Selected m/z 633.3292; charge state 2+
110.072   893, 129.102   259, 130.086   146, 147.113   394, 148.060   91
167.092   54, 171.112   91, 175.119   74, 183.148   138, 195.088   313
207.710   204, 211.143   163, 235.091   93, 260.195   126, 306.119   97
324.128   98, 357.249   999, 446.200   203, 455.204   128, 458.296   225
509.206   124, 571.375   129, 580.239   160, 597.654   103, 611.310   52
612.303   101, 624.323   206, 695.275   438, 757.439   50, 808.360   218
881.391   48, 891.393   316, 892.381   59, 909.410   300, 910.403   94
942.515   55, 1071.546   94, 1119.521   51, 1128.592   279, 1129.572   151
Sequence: HGENAADITPLK [confident, 99%]
Modified residues: none
Formula: C54H88N16O19
Cleavages seen: 10 of 11
Ion assignments: 110.072 immonium H; 129.102 y1-H2O; 130.086 y1-NH3; 147.113 y1; 167.092 a2; 183.148 int. PL-CO; 195.088 b2; 211.143 int. PL; 260.195 y2; 306.119 b3-H2O; 324.128 b3; 357.249 y3; 446.200 b9-H2O²⁺; 455.204 b9²⁺; 458.296 y4; 509.206 b5; 571.375 y5; 580.239 b6; 624.323 precursor-H2O²⁺; 695.275 b7; 757.439 y7; 808.360 b8; 891.393 b9-H2O; 892.381 b9-NH3; 909.410 b9; 942.515 y9; 1071.546 y10; 1119.521 b11; 1128.592 y11

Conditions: Sample: Burkholderia sp. H5.7(2011). Sample conditions: strain: SRS-46; genome: SAMN08567954; material: cells; treatment: uranyl nitrate; dose: 1000 µM uranium; time: 1 day; medium: 4 M medium with 0.04% yeast extract. Digest: trypsin. The experiment used Q Exactive as its mass spectrometer.